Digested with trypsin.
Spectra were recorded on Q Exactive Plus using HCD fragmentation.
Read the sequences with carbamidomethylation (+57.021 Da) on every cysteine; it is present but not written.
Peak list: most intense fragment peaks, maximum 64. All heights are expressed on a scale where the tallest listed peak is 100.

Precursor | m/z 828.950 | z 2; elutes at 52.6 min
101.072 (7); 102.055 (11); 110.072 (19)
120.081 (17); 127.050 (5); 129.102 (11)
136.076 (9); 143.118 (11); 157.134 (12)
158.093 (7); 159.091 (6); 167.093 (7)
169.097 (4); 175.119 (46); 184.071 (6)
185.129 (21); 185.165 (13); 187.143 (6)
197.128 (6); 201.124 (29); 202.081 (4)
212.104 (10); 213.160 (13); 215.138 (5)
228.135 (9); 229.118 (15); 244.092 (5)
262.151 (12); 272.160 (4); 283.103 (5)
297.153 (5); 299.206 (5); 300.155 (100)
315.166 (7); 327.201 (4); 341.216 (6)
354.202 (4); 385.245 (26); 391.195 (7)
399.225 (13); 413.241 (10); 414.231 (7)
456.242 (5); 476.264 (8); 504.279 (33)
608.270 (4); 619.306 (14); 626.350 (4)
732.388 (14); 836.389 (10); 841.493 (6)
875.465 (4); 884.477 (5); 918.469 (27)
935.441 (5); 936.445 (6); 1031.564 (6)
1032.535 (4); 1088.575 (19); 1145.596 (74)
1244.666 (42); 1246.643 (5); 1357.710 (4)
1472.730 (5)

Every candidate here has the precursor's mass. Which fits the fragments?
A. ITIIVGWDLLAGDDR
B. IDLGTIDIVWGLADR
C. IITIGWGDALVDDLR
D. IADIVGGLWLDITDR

D (IADIVGGLWLDITDR).

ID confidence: 99%
Labelled peaks: 175.119 (y1+ +R) | 391.195 (y3+ +TD) | 504.279 (y4+ +I) | 619.306 (y5+ +D) | 732.388 (y6+ +L) | 918.469 (y7+ +W) | 1088.575 (y9+ +GL) | 1145.596 (y10+ +G) | 1244.666 (y11+ +V) | 185.129 (b2+ +IA) | 300.155 (b3+ +D) | 413.241 (b4+ +I) | 626.350 (b7+ +VGG) | 158.093 (y1-NH3+) | 157.134 (a2+) | 272.160 (a3+) | 385.245 (a4+) | 185.165 (internal-IV-CO) | 187.143 (internal-IT-CO) | 197.128 (internal-IT-H2O) | 201.124 (internal-DI-CO) | 213.160 (internal-IV) | 215.138 (internal-IT) | 228.135 (internal-GGL) | 229.118 (internal-DI) | 327.201 (internal-IVGG) | 399.225 (internal-ADIV) | 159.091 (imm. W)